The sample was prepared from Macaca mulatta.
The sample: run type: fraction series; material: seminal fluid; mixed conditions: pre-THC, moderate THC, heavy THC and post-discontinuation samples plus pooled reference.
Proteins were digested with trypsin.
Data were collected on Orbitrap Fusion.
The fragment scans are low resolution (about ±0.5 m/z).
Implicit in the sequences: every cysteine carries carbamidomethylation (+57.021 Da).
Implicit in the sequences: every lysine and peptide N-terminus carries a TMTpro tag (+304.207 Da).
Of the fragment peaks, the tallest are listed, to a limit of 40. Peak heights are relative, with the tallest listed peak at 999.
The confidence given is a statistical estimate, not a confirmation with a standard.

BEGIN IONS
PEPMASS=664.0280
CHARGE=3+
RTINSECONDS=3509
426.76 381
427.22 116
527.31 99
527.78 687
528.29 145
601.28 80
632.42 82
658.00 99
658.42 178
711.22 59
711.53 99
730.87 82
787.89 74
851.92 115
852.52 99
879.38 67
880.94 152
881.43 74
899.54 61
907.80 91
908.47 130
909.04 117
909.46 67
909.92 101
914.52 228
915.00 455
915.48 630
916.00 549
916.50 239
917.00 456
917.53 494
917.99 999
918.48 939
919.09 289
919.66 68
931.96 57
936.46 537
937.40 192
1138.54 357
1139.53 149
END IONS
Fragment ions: b2^2+ = 426.76 | b4^2+ = 527.78 | b5^2+ = 601.28 | precursor-H2O^3+ = 658.42 | b7^2+ = 730.87 | b8^2+ = 787.89 | b9^2+ = 851.92 | b2 = 852.52 | b10-H2O^2+ = 899.54 | b10^2+ = 908.47 | y7 = 936.46 | y7 13C = 937.40 | y9 = 1138.54 | y9 13C = 1139.53
Rank 1: KDSDFQMNQLR
Chance of being right: 0.99
Modified residues: only the fixed ones | Molecular formula: C73[13C]14H142N20[15N]4O26S | Theoretical neutral mass: 1989.0599 Da | Error: +1.1 ppm | Share of listed intensity explained: 32% | Backbone bonds with an ion: 7 of 10 | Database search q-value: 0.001 | Precursor neutral mass: 1989.062 Da | Stretches of unproven order: K1-D2, S3-D4, Q6-M7